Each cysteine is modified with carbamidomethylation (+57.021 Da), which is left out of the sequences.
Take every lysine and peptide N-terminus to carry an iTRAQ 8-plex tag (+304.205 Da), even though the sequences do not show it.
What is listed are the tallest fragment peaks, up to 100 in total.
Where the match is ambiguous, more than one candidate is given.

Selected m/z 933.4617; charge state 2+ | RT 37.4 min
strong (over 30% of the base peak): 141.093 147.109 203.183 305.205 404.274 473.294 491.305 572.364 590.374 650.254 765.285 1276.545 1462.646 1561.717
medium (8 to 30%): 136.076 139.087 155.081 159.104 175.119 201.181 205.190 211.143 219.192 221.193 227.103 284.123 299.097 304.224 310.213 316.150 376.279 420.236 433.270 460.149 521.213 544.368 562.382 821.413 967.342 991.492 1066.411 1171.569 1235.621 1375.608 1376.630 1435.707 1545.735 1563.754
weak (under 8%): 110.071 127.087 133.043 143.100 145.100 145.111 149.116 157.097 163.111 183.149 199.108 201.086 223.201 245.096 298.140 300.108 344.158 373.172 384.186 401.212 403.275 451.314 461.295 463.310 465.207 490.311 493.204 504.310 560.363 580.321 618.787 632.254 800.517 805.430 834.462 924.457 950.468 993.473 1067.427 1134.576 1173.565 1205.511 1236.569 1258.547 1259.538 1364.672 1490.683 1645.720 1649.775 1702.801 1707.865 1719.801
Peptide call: VSVPIVSDDECRDA
Probability: 99%
Formula: C70[13C]7H128N21[15N]O29S; Monoisotopic mass: 1864.9143 Da; Intensity explained: 29%; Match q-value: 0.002
Fragment assignments:
- C(cam) immonium, 133.043
- internal PI-CO, 183.149
- internal PI, 211.143
- internal VPI, 310.213
- y3-NH3, 344.158
- y4, 521.213
- a3, 562.382
- b3-H2O, 572.364
- b3, 590.374
- y5, 650.254
- y6, 765.285
- b5, 800.517
- precursor-H2O(2+), 924.457
- y8, 967.342
- y9, 1066.411
- y11-H2O, 1258.547
- y11, 1276.545
- y12, 1375.608
- y13, 1462.646

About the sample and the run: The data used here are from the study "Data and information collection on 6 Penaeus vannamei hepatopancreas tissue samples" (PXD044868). organism=Penaeus vannamei. Experimental condition: material: hepatopancreas; treatment: white spot syndrome virus infection; time: 12 h post infection. Proteins were proteolysed with trypsin. Measured on Q Exactive HF.